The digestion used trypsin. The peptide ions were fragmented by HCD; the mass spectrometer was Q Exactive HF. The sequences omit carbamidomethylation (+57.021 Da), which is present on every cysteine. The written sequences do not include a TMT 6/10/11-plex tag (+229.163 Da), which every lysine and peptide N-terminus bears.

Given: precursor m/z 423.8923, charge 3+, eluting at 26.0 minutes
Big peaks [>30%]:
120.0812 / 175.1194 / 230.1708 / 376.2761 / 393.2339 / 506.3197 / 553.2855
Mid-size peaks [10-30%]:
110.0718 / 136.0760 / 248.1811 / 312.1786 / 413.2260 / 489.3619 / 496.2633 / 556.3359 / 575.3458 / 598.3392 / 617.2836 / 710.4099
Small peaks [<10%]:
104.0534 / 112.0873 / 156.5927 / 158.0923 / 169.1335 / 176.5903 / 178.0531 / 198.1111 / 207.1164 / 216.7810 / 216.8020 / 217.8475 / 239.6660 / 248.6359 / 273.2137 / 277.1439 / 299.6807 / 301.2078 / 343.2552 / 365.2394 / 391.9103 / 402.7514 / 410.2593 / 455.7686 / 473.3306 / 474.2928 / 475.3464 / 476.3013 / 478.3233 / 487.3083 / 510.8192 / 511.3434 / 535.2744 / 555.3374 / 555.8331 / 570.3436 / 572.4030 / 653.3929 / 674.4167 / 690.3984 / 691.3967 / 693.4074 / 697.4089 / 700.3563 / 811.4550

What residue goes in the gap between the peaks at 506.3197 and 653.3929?
The two peaks differ by 147.0732; this matches phenylalanine (F), residue mass 147.0684.

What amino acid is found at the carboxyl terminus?
R (arginine).

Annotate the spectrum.
immonium M 104.0534
immonium H 110.0718
immonium R-NH3 112.0873
immonium F 120.0812
immonium Y 136.0760
y2++ 156.5927
y1-NH3+ 158.0923
y1+ 175.1194
y3-H2O++ 198.1111
y3++ 207.1164
intact tag 230.1708
y2+ 312.1786
a1+ 365.2394
b1+ 393.2339
y3+ 413.2260
a2+ 478.3233
y4-CH4SO+ 496.2633
b2+ 506.3197
y5-CH4SO+ 553.2855
y5+ 617.2836
b3+ 653.3929
y6-CH4SO+ 700.3563
b4+ 710.4099

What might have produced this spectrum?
{"YIFGM[Oxidation]THR": "99%"}